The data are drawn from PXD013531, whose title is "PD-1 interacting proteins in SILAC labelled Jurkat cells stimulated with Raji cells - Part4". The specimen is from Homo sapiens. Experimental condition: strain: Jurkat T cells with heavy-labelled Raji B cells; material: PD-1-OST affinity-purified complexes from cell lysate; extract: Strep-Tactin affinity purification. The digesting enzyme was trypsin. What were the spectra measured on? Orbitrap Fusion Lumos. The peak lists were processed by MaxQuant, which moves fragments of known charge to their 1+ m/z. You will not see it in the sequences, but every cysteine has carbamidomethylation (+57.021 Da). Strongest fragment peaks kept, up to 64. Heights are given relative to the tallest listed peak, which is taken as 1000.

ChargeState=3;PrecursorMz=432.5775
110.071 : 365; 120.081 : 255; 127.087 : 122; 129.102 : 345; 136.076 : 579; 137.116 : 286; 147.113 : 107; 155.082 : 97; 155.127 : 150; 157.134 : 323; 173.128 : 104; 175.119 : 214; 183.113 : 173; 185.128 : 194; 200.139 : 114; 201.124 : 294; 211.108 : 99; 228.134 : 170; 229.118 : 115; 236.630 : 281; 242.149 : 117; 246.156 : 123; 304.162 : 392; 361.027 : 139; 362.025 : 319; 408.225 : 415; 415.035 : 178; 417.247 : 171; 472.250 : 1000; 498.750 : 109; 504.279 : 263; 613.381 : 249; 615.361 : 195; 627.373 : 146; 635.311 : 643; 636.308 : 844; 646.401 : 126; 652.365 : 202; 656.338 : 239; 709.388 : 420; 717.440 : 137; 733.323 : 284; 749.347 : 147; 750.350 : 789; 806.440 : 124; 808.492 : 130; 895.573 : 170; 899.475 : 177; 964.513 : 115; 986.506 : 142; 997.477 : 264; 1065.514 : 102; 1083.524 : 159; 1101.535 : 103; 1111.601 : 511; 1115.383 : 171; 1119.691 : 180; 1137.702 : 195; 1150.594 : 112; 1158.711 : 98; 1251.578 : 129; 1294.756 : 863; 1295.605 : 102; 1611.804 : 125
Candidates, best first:
1. ALSSEGK(+8.01)PYVTK(+8.01) - 35%
Peak assignments:
136.08 imm. Y
137.12 y1-H2O
155.13 y1
157.13 a2
185.13 b2
504.28 y9-NH3^2+
615.36 y5
808.49 y7
1111.60 y10